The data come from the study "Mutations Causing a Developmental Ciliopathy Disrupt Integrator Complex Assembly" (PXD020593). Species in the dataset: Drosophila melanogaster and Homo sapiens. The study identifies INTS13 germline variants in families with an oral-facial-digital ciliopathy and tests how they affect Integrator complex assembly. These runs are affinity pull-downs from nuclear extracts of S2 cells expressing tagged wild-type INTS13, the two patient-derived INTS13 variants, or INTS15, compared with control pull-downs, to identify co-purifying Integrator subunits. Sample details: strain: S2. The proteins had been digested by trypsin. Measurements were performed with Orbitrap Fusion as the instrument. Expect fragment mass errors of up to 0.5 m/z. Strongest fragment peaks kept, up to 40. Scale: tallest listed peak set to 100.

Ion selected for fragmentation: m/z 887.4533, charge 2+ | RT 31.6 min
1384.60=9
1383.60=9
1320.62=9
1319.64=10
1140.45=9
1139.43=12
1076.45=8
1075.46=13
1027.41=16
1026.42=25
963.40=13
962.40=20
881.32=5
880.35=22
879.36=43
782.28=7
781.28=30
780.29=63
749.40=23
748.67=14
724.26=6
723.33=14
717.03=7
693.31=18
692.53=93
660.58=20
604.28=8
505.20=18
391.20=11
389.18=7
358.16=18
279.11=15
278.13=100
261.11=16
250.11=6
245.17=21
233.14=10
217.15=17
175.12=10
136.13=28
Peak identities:
* 175.12 = y1
* 389.18 = y3
* 723.33 = y7
* 780.29 = y8
* 879.36 = y9
* 1026.42 = y10
* 1139.43 = y11
* 1383.60 = y13
* 692.53 = y13++
* 278.13 = b2
* 391.20 = b3
* 261.11 = b2-NH3
* 250.11 = a2
* 724.26 = y7 iso1
* 781.28 = y8 iso1
* 880.35 = y9 iso1
* 1027.41 = y10 iso1
* 1140.45 = y11 iso1
* 1384.60 = y13 iso1
Assignment: YNLPFLM[Oxidation]VGGGGYTIR
Match confidence: 0.99
Alternative assignments: none
PTMs: oxidation on M7 | Calculated mass: 1772.8920 Da | Intensity explained: 62% | Order not fixed by the main ion series: Y1-N2, P4-F5, G10-Y13, T14-I15